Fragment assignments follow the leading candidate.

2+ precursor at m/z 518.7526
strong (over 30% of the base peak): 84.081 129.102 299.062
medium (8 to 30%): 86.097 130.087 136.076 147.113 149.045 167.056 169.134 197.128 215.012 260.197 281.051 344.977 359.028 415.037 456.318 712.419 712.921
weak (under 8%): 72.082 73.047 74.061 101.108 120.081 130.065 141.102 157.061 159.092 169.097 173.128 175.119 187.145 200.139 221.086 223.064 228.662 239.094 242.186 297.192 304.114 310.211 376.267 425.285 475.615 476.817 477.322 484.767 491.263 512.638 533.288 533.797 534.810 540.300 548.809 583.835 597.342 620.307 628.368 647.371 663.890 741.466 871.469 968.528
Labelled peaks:
72.082  immonium V
74.061  immonium T
84.081  immonium K-NH3
86.097  immonium L/I
101.108  immonium K
129.102  y_1-H2O
130.087  y_1-NH3
147.113  y_1
304.114  b_3
491.263  y_4
620.307  y_5
Possible peptides: {"SDTIEAC[Propionamide]VK": "40%", "anything else": "60%"}

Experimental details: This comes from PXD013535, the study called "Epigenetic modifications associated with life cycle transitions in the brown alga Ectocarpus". The sample was obtained from Ectocarpus siliculosus. The sample: strain: Ec32; material: histones from isolated nuclei; extract: acid-extracted histones, SDS-PAGE gel band, protease digest. The digest was prepared with trypsin. Instrument: Q Exactive HF-X, HCD.